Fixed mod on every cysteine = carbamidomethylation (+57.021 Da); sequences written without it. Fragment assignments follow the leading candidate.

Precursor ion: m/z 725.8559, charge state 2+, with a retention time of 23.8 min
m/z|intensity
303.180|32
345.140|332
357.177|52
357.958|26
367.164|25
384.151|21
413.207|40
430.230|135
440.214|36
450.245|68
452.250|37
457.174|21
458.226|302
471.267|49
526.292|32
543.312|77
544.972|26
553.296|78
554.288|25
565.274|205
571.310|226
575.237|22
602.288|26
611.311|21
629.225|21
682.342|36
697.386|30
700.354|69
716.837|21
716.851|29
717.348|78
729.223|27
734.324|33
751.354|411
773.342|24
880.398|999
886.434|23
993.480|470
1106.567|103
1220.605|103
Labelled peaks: 303.18 (y2), 345.14 (b3), 357.18 (internal ENL), 430.23 (a4), 440.21 (b4-H2O), 450.25 (y3), 458.23 (b4), 543.31 (a5), 553.30 (b5-H2O), 554.29 (b5-NH3), 565.27 (y4), 571.31 (b5), 602.29 (y9-NH3 2+), 682.34 (b6-H2O), 700.35 (b6), 716.85 (precursor-H2O 2+), 717.35 (precursor-NH3 2+), 734.32 (y5-NH3), 751.35 (y5), 880.40 (y6), 886.43 (b7), 993.48 (y7), 1106.57 (y8), 1220.61 (y9)
Peptide candidates: {"TENLIEWDFQR": 0.99}
Mods: none | Molecular formula: C65H95N17O21 | Calculated monoisotopic mass: 1449.6888 Da | Mass error: +5.8 ppm | Matched intensity: 90% | Bond coverage: 8 of 10 | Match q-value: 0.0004 | Order not fixed by the main ion series: T1-E2, Q10-R11

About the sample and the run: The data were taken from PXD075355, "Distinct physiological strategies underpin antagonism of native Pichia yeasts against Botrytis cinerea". The study's record names Pichia kudriavzevii and Pichia kluyveri. Peptides were produced with trypsin as the protease. The experiment used timsTOF Pro as its mass spectrometer.